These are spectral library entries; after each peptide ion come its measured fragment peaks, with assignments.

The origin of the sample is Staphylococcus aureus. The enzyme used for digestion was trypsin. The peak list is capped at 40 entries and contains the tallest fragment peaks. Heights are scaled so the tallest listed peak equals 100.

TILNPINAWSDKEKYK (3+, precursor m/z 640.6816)
(136.0758,10) [imm. Y]
(147.1132,8) [y1]
(175.1197,6)
(183.1133,7)
(183.1495,17)
(187.1447,100) [a2]
(199.1806,5)
(200.1399,6) [int LN-CO]
(215.1399,37) [b2]
(226.0832,12)
(228.1351,13) [int LN]
(244.0933,25)
(269.1612,18)
(310.1775,7) [y2]
(311.1721,8)
(325.1880,14) [int LNP]
(339.1651,12)
(357.1783,9)
(397.2550,6)
(410.2040,7)
(512.2812,6)
(519.3035,8)
(529.3452,9)
(625.3691,9)
(631.8420,12)
(634.8188,10) [y10²⁺]
(724.4362,9)
(731.3740,5) [y12-NH3²⁺]
(739.8880,52) [y12²⁺]
(775.4114,7)
(788.3990,6) [y13-NH3²⁺]
(788.8999,7) [y13-NH3²⁺ 13C]
(796.9106,17) [y13²⁺]
(853.4649,30)
(853.9533,16)
(897.4636,6) [y7]
(924.5181,21)
(1083.5491,9) [y8]
(1268.6257,18) [y10]
(1478.7688,5) [y12]
Assignment confidence: 99%

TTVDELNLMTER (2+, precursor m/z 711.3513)
(129.1024,8)
(130.0864,22)
(134.9935,11)
(145.0319,5)
(153.0039,13)
(157.0973,10)
(159.0768,4)
(173.1283,7) [int TV-CO]
(175.1070,28) [a2]
(175.1217,7) [y1]
(177.0033,7)
(185.0922,32) [b2-H2O]
(195.0145,100)
(197.0103,6)
(201.1238,5) [int TV]
(203.1027,37) [b2]
(215.1035,6) [int VD]
(245.0776,7) [int DE]
(249.1236,6)
(284.1603,22) [b3-H2O]
(304.1615,4) [y2]
(316.1494,4) [int TVD]
(328.9996,10)
(344.1450,7) [int VDE]
(347.0112,27)
(349.0059,4)
(362.2050,5)
(405.2090,16) [y3]
(417.1979,8) [b4]
(528.2298,5) [b5-H2O]
(536.2503,23) [y4]
(546.2405,4) [b5]
(649.3350,18) [y5]
(685.3619,6)
(763.3767,50) [y6]
(814.4534,4)
(876.4612,38) [y7]
(1005.5032,30) [y8]
(1120.5310,77) [y9]
(1219.5988,44) [y10]
Assignment confidence: 99%

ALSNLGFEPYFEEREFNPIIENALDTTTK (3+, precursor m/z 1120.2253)
(315.1664,15) [int LSN]
(349.2080,8) [y3]
(368.1938,18) [b4-H2O]
(369.1770,7) [b4-NH3]
(386.2039,21) [b4]
(450.2569,27) [y4]
(454.2675,13)
(471.2942,17) [a5]
(482.2628,12) [b5-NH3]
(499.2882,25) [b5]
(539.2839,10) [b6-NH3]
(565.2850,13) [y5]
(658.3610,11) [y12²⁺]
(678.3718,9) [y6]
(686.3521,9) [b7-NH3]
(749.4108,9) [y7]
(815.3999,9) [b8-NH3]
(863.4528,16) [y8]
(992.4930,28) [y9]
(1105.5786,29) [y10]
(1134.0686,8) [y19²⁺]
(1212.5375,12)
(1255.1221,7) [y21-H2O²⁺]
(1264.1340,99) [y21²⁺]
(1265.5929,13)
(1315.7136,28) [y12]
(1319.6465,12) [y22-H2O²⁺]
(1328.6522,34) [y22²⁺]
(1402.1874,21) [y23²⁺]
(1421.6873,8) [y24-H2O²⁺]
(1429.7585,7) [y13]
(1430.6969,100) [y24²⁺]
(1487.2408,15) [y25²⁺]
(1535.7485,6) [y26-NH3²⁺]
(1544.7562,11)
(1545.6327,10)
(1546.6775,6)
(1587.7743,10) [y27²⁺]
(1664.8094,7)
(1868.8879,6)
Assignment confidence: 99%